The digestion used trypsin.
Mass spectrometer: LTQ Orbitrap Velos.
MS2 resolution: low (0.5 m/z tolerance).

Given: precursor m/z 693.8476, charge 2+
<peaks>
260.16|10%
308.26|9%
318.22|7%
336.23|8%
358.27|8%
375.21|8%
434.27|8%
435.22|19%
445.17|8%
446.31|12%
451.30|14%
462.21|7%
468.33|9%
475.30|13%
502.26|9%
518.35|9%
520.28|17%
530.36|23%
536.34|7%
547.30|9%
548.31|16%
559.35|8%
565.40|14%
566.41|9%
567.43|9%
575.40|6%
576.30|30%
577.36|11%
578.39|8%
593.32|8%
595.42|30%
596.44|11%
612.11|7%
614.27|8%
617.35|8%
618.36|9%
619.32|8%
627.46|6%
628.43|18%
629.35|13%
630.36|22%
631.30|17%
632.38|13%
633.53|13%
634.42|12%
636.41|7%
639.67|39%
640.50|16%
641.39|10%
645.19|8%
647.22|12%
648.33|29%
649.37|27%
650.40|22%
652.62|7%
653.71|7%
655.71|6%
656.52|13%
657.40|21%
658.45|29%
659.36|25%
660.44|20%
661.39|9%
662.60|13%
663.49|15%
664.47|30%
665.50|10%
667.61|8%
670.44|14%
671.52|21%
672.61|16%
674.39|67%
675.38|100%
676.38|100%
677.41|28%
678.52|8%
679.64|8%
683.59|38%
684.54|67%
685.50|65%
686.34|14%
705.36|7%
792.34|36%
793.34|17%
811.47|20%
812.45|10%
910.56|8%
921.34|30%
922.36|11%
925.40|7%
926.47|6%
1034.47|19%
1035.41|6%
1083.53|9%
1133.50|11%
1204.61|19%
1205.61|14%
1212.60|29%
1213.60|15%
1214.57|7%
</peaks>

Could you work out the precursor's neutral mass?
1385.681 Da, calculated as (m/z − 1.00728) × 2.

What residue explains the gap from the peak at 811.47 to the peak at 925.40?
The match is asparagine (N): gap 113.93, residue mass 114.04.

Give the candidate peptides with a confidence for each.
(+26)-RAVIESENSAER
Match probability: 85%

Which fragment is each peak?
| m/z | ion |
|---|---|
| 336.23 | b3-NH3 |
| 375.21 | y3 |
| 462.21 | y4 |
| 576.30 | y5 |
| 595.42 | b5 |
| 596.44 | b5 isotope |
| 664.47 | b6-H2O |
| 665.50 | b6-H2O isotope |
| 684.54 | p-H2O^2 |
| 705.36 | y6 |
| 792.34 | y7 |
| 793.34 | y7 isotope |
| 811.47 | b7 |
| 812.45 | b7 isotope |
| 921.34 | y8 |
| 922.36 | y8 isotope |
| 925.40 | b8 |
| 1034.47 | y9 |
| 1035.41 | y9 isotope |
| 1083.53 | b10 |
| 1133.50 | y10 |
| 1204.61 | y11 |
| 1205.61 | y11 isotope |
| 1212.60 | b11 |
| 1213.60 | b11 isotope |

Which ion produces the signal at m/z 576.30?
What appears at m/z 576.30 is y5, namely the last 5 residues (NSAER), charge 1+.

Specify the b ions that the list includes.
b5, b7, b8, b10 and b11.